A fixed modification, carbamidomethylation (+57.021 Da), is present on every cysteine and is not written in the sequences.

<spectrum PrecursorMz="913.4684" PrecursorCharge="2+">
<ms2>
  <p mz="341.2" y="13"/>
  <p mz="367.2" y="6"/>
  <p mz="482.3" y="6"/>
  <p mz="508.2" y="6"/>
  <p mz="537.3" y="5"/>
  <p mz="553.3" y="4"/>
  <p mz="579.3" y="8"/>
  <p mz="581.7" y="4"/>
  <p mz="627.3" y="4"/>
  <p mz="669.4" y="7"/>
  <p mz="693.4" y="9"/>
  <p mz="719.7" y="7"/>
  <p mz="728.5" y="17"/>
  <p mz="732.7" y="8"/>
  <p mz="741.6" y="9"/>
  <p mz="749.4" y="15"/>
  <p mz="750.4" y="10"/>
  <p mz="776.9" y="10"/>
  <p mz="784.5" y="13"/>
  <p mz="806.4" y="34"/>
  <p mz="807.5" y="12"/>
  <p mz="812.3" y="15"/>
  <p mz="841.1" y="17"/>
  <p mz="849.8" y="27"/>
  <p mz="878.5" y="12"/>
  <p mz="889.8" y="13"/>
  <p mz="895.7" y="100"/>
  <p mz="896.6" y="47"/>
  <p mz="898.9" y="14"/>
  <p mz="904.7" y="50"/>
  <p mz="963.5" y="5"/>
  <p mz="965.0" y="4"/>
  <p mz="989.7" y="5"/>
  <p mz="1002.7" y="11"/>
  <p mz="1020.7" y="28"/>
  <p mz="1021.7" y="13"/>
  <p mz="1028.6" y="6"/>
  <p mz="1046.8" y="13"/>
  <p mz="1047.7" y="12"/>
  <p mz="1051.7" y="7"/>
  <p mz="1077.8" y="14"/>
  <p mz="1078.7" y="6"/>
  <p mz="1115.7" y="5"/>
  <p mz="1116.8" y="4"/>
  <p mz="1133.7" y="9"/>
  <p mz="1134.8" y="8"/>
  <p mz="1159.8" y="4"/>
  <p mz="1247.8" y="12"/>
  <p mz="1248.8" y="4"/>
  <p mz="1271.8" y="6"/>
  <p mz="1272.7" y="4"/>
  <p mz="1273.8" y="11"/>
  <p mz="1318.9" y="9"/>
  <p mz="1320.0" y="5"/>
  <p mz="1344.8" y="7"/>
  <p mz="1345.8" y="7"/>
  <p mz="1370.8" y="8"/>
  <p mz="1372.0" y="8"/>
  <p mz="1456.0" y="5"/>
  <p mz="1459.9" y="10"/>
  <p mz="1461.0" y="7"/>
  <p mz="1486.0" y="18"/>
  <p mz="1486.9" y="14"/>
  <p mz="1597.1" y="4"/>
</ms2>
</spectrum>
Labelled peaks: 904.7 = precursor-H2O 2+, 806.4 = b7, 1020.7 = y10, 1486.0 = b14, 728.5 = y14 2+, 812.3 = b15 2+, 749.4 = y7, 1486.9 = b14 13C, 1077.8 = b10, 341.2 = y3, 1021.7 = y10 13C, 807.5 = b7 13C, 1247.8 = y12, 1002.7 = y10-H2O, 1133.7 = y11, 693.4 = b6, 1318.9 = y13, 579.3 = b5, 1370.8 = b13, 719.7 = y14-H2O 2+, 1271.8 = b12, 482.3 = y9 2+, 1078.7 = b10 13C, 963.5 = y9, 1456.0 = y14, 1320.0 = y13 13C, 1115.7 = y11-H2O, 537.3 = y5-H2O, 1272.7 = b12 13C, 1248.8 = y12 13C
Proposed peptide: [+26.0157]-SKEHANIGTIGHVDHGK (confidence 85%)
Precursor error: -0.5 ppm
Protein match: Elongation factor Tu (tuf, A6QEK0)
Position in protein: 9-25
Precursor neutral mass: 1824.922 Da
Order not fixed by the main ion series: S1-E3, T9-I10, G11-H12, G16-K17

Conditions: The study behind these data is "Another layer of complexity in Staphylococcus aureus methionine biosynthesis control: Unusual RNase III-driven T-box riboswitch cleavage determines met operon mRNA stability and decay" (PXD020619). Taxon: Staphylococcus aureus subsp. aureus str. Newman. The sample: strain: Newman; material: cells; medium: chemically defined medium without methionine; treatment: methionine addition after methionine deprivation; dose: 10 mM methionine. Protease for the digest: trypsin. Fragments were measured at unit resolution, so match them within 0.5 m/z.